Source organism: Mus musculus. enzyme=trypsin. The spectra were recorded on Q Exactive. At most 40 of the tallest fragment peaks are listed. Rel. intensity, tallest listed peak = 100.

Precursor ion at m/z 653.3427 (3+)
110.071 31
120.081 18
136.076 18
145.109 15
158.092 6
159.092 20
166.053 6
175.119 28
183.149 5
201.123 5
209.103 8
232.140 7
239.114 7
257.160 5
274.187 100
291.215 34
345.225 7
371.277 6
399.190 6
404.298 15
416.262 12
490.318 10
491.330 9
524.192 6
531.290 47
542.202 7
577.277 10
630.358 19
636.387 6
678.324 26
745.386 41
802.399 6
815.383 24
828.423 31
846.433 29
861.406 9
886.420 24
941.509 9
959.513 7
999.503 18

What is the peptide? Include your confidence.
(itraq4)-SLADVDTILAHTMGDVR
How sure: firm

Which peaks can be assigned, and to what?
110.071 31 imm H
120.081 18 unknown
136.076 18 unknown
145.109 15 intact tag
158.092 6 y1-NH3
159.092 20 unknown
166.053 6 unknown
175.119 28 y1
183.149 5 unknown
201.123 5 unknown
209.103 8 internal-AH
232.140 7 b1
239.114 7 internal-HT
257.160 5 y2-NH3
274.187 100 y2
291.215 34 unknown
345.225 7 b2
371.277 6 unknown
399.190 6 y7-H2O++
404.298 15 unknown
416.262 12 b3
490.318 10 unknown
491.330 9 unknown
524.192 6 unknown
531.290 47 b4
542.202 7 unknown
577.277 10 y5
630.358 19 b5
636.387 6 unknown
678.324 26 y6
745.386 41 b6
802.399 6 unknown
815.383 24 y7
828.423 31 b7-H2O
846.433 29 b7
861.406 9 unknown
886.420 24 y8
941.509 9 b8-H2O
959.513 7 b8
999.503 18 y9

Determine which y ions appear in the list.
y1, y2, y5, y6, y7, y8 and y9.

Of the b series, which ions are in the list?
b1, b2, b3, b4, b5, b6, b7 and b8.

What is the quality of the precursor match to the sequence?
The theoretical m/z is 653.3426, which gives an error of +0.1 ppm.

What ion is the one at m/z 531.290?
The m/z 531.290 peak is b4, meaning the first 4 residues (SLAD), charge 1+.